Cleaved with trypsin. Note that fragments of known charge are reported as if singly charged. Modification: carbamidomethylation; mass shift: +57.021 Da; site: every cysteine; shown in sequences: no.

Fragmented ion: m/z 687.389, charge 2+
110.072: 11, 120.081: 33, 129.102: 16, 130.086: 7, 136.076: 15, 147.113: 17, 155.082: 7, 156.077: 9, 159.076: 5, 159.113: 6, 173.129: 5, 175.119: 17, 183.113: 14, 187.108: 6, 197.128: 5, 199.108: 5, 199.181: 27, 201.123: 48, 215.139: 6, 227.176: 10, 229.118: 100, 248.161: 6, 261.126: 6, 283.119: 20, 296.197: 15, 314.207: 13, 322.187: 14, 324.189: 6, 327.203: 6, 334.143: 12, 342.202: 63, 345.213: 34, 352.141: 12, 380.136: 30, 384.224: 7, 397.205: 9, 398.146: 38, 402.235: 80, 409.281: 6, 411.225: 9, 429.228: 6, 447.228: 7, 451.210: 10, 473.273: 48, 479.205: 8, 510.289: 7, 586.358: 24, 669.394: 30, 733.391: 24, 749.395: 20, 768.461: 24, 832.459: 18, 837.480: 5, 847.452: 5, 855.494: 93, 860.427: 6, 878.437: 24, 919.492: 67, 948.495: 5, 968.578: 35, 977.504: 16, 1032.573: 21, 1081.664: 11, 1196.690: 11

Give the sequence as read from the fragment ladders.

The uncharged mass of the precursor at m/z 687.389 (2+) is 1372.763 Da.

y ladder, starting at 19.018 for water plus a proton, read from the C-terminus:
y1 147.113: +128.095 = K
y2 248.161: +101.048 = T
y3 345.213: +97.052 = P
y4 402.235: +57.022 = G
y5 473.273: +71.038 = A
y6 586.358: +113.085 = L/I
y7 733.391: +147.033 = M(+15.99)
y8 832.459: +99.068 = V
y9 919.492: +87.033 = S
y10 1032.573: +113.081 = L/I
MH+ minus the last y ion: 341.20 = residues left unassigned

b ladder (N-terminus first), start = proton (1.007):
b2 229.118: +228.111 = a gap that fits D + L/I, or E + V, or M + P (order open)
b3 342.202: +113.084 = L/I

Combined: [228.111]LLSVM(ox)LAGPTK. These steps give only the mass of each gap. Read L as L or I.

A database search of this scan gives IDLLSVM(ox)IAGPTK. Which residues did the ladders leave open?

The gap of 228.111 is ID, calculated 228.111.
Total: 1372.764 Da calculated, 1372.763 Da from the precursor.

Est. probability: 0.99
Assignments: y1 147.113, y2 248.161, y3 345.213, y4 402.235, y5 473.273, y6 586.358, y7 733.391, y8 832.459, y9 919.492, y10 1032.573, b2 229.118, b3 342.202, y1-H2O 129.102, y1-NH3 130.086, y3-H2O 327.203, y4-H2O 384.224, y7-CH4SO 669.394, y8-CH4SO 768.461, y9-CH4SO 855.494, y10-CH4SO 968.578, y11-CH4SO 1081.664, y12-CH4SO 1196.690, b3-H2O 324.189, a2 201.123, a3 314.207, int. GP 155.082, int. SV-CO 159.113, int. SV 187.108, int. PT 199.108, int. LL-CO 199.181, int. LL 227.176, int. M(ox)I 261.126, int. SVM(ox) 334.143, int. LSVM(ox) 447.228